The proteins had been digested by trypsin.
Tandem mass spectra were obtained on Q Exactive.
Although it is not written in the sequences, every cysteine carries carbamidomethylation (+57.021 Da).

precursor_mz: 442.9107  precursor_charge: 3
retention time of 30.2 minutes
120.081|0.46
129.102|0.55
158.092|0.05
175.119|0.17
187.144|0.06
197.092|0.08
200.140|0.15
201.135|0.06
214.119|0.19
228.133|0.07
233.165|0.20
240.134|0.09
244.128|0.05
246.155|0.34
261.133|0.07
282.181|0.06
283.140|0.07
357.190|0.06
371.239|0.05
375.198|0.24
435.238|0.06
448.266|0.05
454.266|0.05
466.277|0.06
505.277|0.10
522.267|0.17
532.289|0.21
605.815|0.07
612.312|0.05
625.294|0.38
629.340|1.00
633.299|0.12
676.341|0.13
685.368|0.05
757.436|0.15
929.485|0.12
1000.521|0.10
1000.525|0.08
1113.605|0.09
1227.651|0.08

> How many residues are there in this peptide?
12 amino acid residues.

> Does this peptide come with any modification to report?
No modification to report.

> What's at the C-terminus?
That is tyrosine (Y).

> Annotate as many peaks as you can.
y3 (435.238) | y4 (532.289) | y5 (629.340) | y6 (757.436) | y8 (929.485) | y9 (1000.521) | y10 (1113.605) | y11 (1227.651) | b2 (214.119) | y5-17 (612.312) | y11-17^2+ (605.815) | b2-17 (197.092) | PPPR internal (448.266)

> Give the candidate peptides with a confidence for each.
VNLAGDKPPPRY - 99%

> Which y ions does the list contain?
y3, y4, y5, y6, y8, y9, y10 and y11.

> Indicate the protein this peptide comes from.
RRM domain-containing protein (LOC112285874, A0A2K1K7L6, Physcomitrium patens), residues 407 to 418.

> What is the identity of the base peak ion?
The m/z 629.340 peak is y5, meaning the last 5 residues (PPPRY), charge 1+.

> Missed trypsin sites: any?
Count: 1. Location: after R11.